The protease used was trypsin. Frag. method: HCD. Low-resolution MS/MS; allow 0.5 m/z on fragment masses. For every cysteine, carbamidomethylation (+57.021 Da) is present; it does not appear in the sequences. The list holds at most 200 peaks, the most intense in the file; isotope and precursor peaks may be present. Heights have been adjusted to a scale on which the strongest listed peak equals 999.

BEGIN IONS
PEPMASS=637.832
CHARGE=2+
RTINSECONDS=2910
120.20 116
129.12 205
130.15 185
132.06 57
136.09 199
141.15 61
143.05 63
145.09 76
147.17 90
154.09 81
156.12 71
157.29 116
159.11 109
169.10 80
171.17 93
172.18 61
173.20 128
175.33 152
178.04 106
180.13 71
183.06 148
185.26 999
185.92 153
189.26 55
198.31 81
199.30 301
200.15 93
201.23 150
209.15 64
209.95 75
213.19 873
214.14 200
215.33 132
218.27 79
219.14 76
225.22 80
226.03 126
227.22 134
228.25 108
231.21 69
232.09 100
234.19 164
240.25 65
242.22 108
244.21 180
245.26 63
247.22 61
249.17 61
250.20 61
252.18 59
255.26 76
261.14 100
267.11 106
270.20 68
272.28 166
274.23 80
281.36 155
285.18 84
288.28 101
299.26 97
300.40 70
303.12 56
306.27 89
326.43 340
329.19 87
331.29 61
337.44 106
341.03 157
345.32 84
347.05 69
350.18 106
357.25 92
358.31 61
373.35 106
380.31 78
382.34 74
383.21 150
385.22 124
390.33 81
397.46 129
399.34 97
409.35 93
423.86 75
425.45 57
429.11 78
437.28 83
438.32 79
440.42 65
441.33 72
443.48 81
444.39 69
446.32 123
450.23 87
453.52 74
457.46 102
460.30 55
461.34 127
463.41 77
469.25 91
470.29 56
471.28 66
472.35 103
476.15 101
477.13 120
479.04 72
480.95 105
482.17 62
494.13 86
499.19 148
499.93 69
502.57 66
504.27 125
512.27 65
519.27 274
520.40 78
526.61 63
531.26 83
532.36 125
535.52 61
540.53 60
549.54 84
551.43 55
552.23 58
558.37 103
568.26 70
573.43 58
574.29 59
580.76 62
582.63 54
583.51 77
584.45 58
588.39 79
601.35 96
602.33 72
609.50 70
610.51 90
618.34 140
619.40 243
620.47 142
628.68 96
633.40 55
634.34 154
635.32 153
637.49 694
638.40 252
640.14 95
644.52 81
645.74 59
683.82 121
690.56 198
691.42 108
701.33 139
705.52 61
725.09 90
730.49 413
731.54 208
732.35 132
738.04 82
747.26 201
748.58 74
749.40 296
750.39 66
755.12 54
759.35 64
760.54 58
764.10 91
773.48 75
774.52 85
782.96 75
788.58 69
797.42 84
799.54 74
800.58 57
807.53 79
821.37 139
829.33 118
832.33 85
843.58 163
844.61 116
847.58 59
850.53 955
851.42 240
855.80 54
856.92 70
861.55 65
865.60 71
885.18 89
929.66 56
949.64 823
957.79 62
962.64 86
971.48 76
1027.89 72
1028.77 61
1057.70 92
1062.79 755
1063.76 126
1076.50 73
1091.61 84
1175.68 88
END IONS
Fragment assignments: y1 +R = 175.33; y3 +NT = 390.33; y4 +E = 519.27; y5 +D = 634.34; y6 +D = 749.40; y7 +T = 850.53; y8 +V = 949.64; y9 +L = 1062.79; y10 +L = 1175.68; b2 +VL = 213.19; b3 +L = 326.43; b4 +V = 425.45; b5 +T = 526.61; y1-H2O = 157.29; a2 = 185.26; a4 = 397.46; y4 M+1 = 520.40; y6 M+1 = 750.39; y7 M+1 = 851.42; y9 M+1 = 1063.76
Putative peptide: VLLVTDDENTR
Estimated probability: 99%
PTMs: none
Elemental formula: C53H91N15O21
Intensity explained: 27%
Cleavages seen: 9 of 10
Source protein: Large ribosomal subunit protein uL4 (rplD, Q9RXK1)
Protein positions: 148-158
Organism: Deinococcus radiodurans
Neutral mass: 1273.649 Da
Order taken from the database: N9-T10